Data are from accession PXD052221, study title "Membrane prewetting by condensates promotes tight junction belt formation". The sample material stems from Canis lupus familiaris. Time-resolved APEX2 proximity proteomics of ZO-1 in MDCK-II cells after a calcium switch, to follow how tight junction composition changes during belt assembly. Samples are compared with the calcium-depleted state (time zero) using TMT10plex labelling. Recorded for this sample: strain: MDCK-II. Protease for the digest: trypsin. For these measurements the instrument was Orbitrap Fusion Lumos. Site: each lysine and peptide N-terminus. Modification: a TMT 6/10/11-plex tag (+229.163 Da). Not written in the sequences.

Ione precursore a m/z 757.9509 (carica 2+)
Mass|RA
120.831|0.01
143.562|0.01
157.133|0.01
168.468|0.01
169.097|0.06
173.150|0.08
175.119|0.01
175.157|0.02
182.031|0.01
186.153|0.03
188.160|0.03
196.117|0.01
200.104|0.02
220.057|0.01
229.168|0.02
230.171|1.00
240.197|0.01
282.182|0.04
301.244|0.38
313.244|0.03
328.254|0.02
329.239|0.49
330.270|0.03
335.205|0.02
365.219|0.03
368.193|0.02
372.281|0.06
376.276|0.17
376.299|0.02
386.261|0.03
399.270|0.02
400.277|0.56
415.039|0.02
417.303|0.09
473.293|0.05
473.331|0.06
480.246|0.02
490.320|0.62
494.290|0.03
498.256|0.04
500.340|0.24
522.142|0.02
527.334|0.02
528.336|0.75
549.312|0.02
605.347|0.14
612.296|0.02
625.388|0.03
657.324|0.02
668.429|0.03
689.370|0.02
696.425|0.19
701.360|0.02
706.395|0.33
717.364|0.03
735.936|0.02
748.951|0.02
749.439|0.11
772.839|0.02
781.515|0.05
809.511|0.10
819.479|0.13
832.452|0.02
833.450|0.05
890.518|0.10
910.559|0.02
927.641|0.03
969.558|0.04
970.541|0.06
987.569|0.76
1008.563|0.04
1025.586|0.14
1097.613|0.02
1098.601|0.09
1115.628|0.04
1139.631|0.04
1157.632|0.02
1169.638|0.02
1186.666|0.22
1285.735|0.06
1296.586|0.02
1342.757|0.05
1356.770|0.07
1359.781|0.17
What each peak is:
169.097  int(PA)
200.104  int(AQ)
230.171  cleaved tag
282.182  int(PAI)
301.244  a1
329.239  b1
368.193  int(AQPA)
372.281  a2
376.276  y1
400.277  b2
473.293  y2-NH3
490.320  y2
494.290  y7^2+
498.256  int(PAITD)
500.340  a3
528.336  b3
549.312  y8-H2O^2+
605.347  y3
612.296  int(PAITDN)
625.388  b4
668.429  a5
689.370  y4-NH3
696.425  b5
706.395  y4
748.951  precursor-H2O^2+
749.439  precursor-NH3^2+
781.515  a6
809.511  b6
819.479  y5
890.518  y6
910.559  b7
969.558  y7-H2O
970.541  y7-NH3
987.569  y7
1008.563  b8-NH3
1025.586  b8
1097.613  y8-H2O
1098.601  y8-NH3
1115.628  y8
1139.631  b9
1169.638  y9-NH3
1186.666  y9
Peptide call: VAQPAITDNK - 99%
Formula: C61[13C]8H117N15[15N]2O20
Intensity explained: 85%
Cleavages seen: 9 of 9
Observed mass: 1513.887 Da
Stretches of unproven order: none